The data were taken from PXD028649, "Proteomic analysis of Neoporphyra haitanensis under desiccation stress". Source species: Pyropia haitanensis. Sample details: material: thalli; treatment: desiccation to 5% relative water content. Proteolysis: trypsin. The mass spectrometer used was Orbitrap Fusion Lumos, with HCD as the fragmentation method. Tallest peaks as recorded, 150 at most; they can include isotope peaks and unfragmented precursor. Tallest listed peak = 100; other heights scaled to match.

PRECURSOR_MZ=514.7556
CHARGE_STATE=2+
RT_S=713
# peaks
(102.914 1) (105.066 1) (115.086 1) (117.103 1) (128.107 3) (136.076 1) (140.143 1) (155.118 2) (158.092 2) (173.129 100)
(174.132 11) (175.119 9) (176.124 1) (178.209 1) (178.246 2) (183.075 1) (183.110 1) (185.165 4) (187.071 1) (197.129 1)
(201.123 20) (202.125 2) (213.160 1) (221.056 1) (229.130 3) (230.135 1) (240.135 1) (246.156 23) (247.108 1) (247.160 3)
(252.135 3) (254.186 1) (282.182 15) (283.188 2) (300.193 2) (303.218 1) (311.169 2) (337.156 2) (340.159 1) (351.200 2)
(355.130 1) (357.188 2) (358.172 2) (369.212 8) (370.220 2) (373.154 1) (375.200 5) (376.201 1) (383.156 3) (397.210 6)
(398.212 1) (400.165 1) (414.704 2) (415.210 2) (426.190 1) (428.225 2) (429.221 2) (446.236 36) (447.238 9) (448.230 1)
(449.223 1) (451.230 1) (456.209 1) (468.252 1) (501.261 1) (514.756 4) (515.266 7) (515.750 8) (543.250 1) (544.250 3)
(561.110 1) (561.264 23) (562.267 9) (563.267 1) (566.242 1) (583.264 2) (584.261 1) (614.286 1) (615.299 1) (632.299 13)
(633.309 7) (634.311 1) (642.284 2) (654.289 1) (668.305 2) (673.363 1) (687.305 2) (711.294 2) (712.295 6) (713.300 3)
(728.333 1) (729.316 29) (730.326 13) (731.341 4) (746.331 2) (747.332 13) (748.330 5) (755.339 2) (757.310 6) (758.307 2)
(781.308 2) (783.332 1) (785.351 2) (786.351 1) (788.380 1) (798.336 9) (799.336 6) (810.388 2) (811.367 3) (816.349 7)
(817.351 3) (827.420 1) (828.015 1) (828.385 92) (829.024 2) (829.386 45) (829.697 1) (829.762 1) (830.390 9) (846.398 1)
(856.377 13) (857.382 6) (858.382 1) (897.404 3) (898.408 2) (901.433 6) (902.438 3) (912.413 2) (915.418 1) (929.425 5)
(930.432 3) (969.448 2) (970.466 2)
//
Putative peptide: VPEAADAEAR
Confidence: high
Formula: C42H69N13O17
Share of listed intensity explained: 25%
Cleavages seen: 8 of 9
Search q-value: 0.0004
Precursor neutral mass: 1027.497 Da
Fragment assignments: y1-17 = 158.092 | y1 = 175.119 | y1+i = 176.124 | b2 = 197.129 | y2-17 = 229.130 | y2-17+i = 230.135 | y2 = 246.156 | y2+i = 247.160 | y3-18 = 357.188 | y3-17 = 358.172 | a4 = 369.212 | a4+i = 370.220 | y3 = 375.200 | y3+i = 376.201 | b4 = 397.210 | b4+i = 398.212 | y4-18 = 428.225 | y4 = 446.236 | y4+i = 447.238 | y9-18^2 = 456.209 | b5 = 468.252 | precursor^2 = 514.756 | y5-18 = 543.250 | y5 = 561.264 | y5+i = 562.267 | y5+2i = 563.267 | y6-18 = 614.286 | y6 = 632.299 | y9-17 = 912.413 | y9 = 929.425 | y9+i = 930.432